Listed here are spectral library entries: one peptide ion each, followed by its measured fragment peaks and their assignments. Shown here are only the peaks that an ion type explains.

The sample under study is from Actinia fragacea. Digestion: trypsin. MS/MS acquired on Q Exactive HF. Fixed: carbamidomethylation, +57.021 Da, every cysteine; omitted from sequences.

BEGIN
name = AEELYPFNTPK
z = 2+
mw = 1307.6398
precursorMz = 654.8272
M/Z	rel_int	assignment
102.055	11	E immonium
120.081	9	F immonium
129.102	8	y1-H2O
136.075	27	Y immonium
147.112	7	y1
173.092	45	a2
201.086	71	b2
244.165	16	y2
330.128	54	b3
345.211	7	y3
352.191	14	y6 2+
359.171	8	internal PFN
372.174	9	internal EEL
443.214	13	b4
459.254	6	y4
685.365	6	y6-H2O
703.374	100	y6
866.438	41	y7
979.523	12	y8
1108.564	9	y9
END
Probability correct: 0.99

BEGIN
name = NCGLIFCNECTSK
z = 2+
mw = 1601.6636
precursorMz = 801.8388
M/Z	rel_int	assignment
120.081	12	F immonium
129.102	16	y1-H2O
147.112	13	y1
247.086	8	a2
275.080	94	b2
315.075	15	b3-NH3
331.142	21	internal CGL
332.101	68	b3
404.123	10	internal CNE
417.190	18	a4
428.157	10	b4-NH3
445.184	35	b4
495.221	24	y4
624.263	13	y5
738.304	24	y6
898.334	39	y7
1045.404	100	y8
1158.485	67	y9
1271.563	9	y10
1328.595	43	y11
END
Probability correct: 0.99

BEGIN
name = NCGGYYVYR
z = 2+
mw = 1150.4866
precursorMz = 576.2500
M/Z	rel_int	assignment
112.087	5	R-NH3 immonium
115.050	13	internal GG
133.043	15	C(cam) immonium
136.075	29	Y immonium
158.092	10	y1-NH3
175.118	25	y1
218.058	4	internal CG
247.085	14	a2
258.054	11	b2-NH3
275.080	36	b2
278.113	4	internal GGY
315.075	4	b3-NH3
321.155	7	y2-NH3
338.181	21	y2
437.249	27	y3
441.176	5	internal GGYY
600.312	52	y4
763.375	16	y5
820.396	34	y6
877.415	100	y7
1037.446	6	y8
END
Probability correct: 0.99

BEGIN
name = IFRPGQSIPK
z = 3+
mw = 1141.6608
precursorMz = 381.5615
M/Z	rel_int	assignment
101.071	3	Q immonium
101.108	4	K immonium
120.081	15	F immonium
129.102	28	y1-H2O
130.086	7	y1-NH3
147.113	24	y1
226.154	22	y2-H2O
227.139	2	y2-NH3
233.164	8	a2
244.165	100	y2
283.140	3	internal PGQ
393.715	3	b7 2+
441.760	7	y8 2+
506.782	4	y9-NH3 2+
515.294	42	y9 2+
726.411	5	y7
758.428	61	a7
768.415	4	b7-H2O
769.399	5	b7-NH3
786.424	48	b7
END
Probability correct: 0.99

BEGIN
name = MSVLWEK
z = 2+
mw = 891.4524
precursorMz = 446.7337
M/Z	rel_int	assignment
104.053	100	M immonium
129.102	22	y1-H2O
130.086	11	y1-NH3
147.112	21	y1
159.091	33	W immonium
191.084	25	a2
201.068	8	b2-H2O
219.079	22	b2
258.144	13	y2-H2O
276.154	25	y2
300.136	12	b3-H2O
300.190	18	internal SVL
462.232	50	y3
486.270	8	internal SVLW
575.316	41	y4
674.384	27	y5
761.414	64	y6
END
Probability correct: 0.99

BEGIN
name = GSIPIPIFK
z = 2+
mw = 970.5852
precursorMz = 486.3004
M/Z	rel_int	assignment
117.066	3	a2
120.081	13	F immonium
127.050	5	b2-H2O
129.102	11	y1-H2O
130.086	6	y1-NH3
145.061	6	b2
147.112	11	y1
173.128	3	internal SI-CO
183.149	40	internal IP-CO
201.123	3	internal SI
211.144	34	internal IP
240.134	16	b3-H2O
252.662	3	y4 2+
258.144	2	b3
276.169	5	y2-H2O
294.180	31	y2
308.196	8	internal PIP
355.197	2	b4
357.730	7	y6 2+
358.211	14	internal PIF
421.280	7	internal IPIP
504.316	100	y4
568.346	5	internal PIPIF
617.400	5	y5
714.453	43	y6
END
Probability correct: 0.99